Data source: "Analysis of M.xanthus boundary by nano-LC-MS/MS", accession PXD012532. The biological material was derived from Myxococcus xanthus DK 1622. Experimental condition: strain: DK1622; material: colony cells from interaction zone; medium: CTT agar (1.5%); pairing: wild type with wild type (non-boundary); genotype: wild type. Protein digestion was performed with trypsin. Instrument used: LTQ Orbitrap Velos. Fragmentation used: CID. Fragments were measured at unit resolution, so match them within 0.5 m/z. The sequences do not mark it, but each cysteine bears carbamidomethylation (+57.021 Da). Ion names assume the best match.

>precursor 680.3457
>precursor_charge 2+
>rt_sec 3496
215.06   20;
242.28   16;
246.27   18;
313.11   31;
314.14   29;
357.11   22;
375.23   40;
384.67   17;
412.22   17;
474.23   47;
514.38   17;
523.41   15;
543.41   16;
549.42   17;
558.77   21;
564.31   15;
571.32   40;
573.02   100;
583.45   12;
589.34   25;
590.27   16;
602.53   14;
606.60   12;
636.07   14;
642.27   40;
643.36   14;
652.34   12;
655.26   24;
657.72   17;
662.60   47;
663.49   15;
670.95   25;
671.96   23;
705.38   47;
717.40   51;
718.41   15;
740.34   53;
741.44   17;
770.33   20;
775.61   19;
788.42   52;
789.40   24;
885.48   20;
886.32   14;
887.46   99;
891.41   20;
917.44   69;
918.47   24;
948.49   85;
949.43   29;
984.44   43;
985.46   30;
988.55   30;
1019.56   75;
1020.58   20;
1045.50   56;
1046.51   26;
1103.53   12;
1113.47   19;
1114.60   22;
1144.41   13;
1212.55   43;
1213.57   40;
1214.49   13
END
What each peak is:
246.27 y2
375.23 y3
705.38 y6
891.41 y7
948.49 y8
1019.56 y9
242.28 b3
412.22 b5
655.26 b7
1114.60 b11
949.43 y8 M+1
1020.58 y9 M+1
Best hit: VAAVAGWSQDEVK
Confidence: high, 95%
Mods: none | Calculated mass: 1358.6830 Da | Share of listed intensity explained: 22% | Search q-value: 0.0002 | From protein: Phasin family protein (MXAN_3080, Q1D7U0) | Order taken from the database: V1-A3, S8-D10, V12-K13